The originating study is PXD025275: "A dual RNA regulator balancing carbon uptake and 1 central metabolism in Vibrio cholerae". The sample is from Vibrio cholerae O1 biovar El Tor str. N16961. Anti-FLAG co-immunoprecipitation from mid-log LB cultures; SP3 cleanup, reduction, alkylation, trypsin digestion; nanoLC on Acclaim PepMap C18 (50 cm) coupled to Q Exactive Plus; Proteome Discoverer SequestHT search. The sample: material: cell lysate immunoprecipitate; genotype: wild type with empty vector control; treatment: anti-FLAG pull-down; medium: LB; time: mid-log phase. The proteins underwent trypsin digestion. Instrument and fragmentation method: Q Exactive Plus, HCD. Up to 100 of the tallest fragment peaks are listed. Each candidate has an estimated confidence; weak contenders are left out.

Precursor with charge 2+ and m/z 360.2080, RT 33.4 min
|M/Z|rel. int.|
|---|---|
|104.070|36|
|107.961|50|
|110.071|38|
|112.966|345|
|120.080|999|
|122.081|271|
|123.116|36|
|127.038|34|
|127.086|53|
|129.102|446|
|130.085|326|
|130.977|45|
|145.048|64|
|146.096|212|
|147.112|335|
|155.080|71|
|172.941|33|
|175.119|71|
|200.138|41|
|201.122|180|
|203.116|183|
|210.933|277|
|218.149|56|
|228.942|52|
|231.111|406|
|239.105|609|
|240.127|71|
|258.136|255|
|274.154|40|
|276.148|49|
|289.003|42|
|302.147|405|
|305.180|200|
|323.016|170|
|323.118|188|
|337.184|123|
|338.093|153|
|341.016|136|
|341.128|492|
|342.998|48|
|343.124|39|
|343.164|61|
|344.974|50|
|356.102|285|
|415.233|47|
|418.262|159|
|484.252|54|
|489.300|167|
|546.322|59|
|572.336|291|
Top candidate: [+26.0157]-FGALSAK - 0.90
Precursor mass error: +0.1 ppm | Intensity explained: 49% | Precursor neutral mass: 718.401 Da
Marked peaks: 120.080 imm(F) | 129.102 y1-H2O | 130.085 y1-NH3 | 146.096 a1 | 147.112 y1 | 200.138 y2-H2O | 201.122 y2-NH3 | 203.116 a2 | 218.149 y2 | 231.111 b2 | 274.154 a3 | 302.147 b3 | 305.180 y3 | 415.233 b4 | 418.262 y4 | 484.252 b5-H2O | 489.300 y5 | 546.322 y6